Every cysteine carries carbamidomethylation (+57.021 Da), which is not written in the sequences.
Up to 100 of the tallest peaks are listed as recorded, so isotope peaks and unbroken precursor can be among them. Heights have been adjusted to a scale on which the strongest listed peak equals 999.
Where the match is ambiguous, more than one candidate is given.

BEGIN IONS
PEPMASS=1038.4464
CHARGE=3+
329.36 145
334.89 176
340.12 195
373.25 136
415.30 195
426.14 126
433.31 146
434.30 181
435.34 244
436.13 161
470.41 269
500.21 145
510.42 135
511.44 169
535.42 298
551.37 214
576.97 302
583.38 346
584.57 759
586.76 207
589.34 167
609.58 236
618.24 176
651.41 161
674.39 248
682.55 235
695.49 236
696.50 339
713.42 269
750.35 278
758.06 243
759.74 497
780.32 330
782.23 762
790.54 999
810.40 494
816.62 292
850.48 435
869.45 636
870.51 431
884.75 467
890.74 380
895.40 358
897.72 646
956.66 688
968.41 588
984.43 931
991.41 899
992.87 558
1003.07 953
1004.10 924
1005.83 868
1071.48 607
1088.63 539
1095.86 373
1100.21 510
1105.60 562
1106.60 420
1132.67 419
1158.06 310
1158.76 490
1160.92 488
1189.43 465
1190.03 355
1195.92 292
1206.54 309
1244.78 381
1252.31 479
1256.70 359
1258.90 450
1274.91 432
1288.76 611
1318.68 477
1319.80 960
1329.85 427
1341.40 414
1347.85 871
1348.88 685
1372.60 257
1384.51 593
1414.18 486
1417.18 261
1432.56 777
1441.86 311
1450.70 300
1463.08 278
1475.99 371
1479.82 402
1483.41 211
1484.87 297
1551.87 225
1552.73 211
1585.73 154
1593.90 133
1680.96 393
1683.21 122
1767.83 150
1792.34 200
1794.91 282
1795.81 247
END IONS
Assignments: 329.36 y3-H2O, 426.14 b4, 434.30 y4, 435.34 y9(2+), 695.49 y7, 713.42 b7-H2O, 782.23 y8, 790.54 y15(2+), 869.45 y9, 870.51 y9 iso1, 984.43 y10, 1071.48 y11, 1105.60 b11, 1106.60 b11 iso1, 1158.76 y12, 1206.54 b12, 1318.68 y13, 1319.80 b13, 1384.51 b27(2+), 1794.91 y17
Top candidate: NHSSASFSSSITINTTCCSSS[+27.9949]SSSSSSLSK
Match confidence: 25%
Could also be: NHSSASFSSSITINTTCCSS[+27.9949]SSSSSSSLSK (15%); NHSSASFSSSITINTTCCSSSSS[+27.9949]SSSSLSK (10%); NHSSASFSSSITINTTCCSSSSSSS[+27.9949]SSLSK (10%); none of these (40%)

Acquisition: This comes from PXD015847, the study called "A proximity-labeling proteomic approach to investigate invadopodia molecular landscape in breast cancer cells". The sample was sourced from Homo sapiens. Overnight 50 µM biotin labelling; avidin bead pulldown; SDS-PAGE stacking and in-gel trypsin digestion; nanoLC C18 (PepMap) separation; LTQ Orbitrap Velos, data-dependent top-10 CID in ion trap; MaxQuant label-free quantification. Experimental condition: strain: MDA-MB-231; material: cells; extract: avidin pulldown of biotinylated proteins. Proteolysis was carried out with trypsin. Which instrument? LTQ Orbitrap Velos. The fragment scans are low resolution (about ±0.5 m/z).